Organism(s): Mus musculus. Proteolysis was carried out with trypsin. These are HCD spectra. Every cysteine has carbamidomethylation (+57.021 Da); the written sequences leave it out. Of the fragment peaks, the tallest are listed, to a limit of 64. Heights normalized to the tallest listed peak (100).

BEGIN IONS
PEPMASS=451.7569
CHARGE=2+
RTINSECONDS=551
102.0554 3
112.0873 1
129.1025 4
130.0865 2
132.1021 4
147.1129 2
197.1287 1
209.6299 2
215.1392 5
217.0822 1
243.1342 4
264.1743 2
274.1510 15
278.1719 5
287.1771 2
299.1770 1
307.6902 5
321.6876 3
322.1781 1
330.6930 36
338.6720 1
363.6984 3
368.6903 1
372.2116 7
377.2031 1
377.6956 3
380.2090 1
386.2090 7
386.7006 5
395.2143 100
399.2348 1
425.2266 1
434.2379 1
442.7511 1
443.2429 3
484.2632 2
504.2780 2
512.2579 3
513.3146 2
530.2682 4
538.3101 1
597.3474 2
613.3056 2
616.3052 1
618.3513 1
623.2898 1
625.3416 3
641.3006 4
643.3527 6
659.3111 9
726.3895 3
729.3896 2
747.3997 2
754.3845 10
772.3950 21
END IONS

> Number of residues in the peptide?
Length: 7 residues.

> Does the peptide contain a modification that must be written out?
Modifications to report: none.

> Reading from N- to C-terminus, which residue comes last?
L/I = leucine or isoleucine.

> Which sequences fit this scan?
* IERRSEL	0.99

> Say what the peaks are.
395.2143 → y6++
330.6930 → y5++
772.3950 → y6-NH3+
754.3845 → b6-NH3+
386.2090 → b6++
643.3527 → y5-NH3+
386.7006 → y6-NH3++
215.1392 → a2+
278.1719 → b4++
132.1021 → y1+
243.1342 → b2+
625.3416 → b5-NH3+
377.6956 → b6-NH3++
443.2429 → prec-NH3++
102.0554 → Imm-E
321.6876 → b5++
504.2780 → y4+
322.1781 → y5-NH3++
112.0873 → Imm-R-NH3
217.0822 → internal SE
538.3101 → b4-NH3+
442.7511 → prec-H2O++
377.2031 → b6-H2O++
399.2348 → b3+

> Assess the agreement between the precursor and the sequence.
Calculated m/z 451.7563 implies an error of +1.2 ppm.

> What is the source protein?
Peptidyl-prolyl cis-trans isomerase FKBP2 (Fkbp2, P45878), residues 134 to 140.

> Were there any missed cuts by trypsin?
Yes; the enzyme missed 2, after R3 and R4.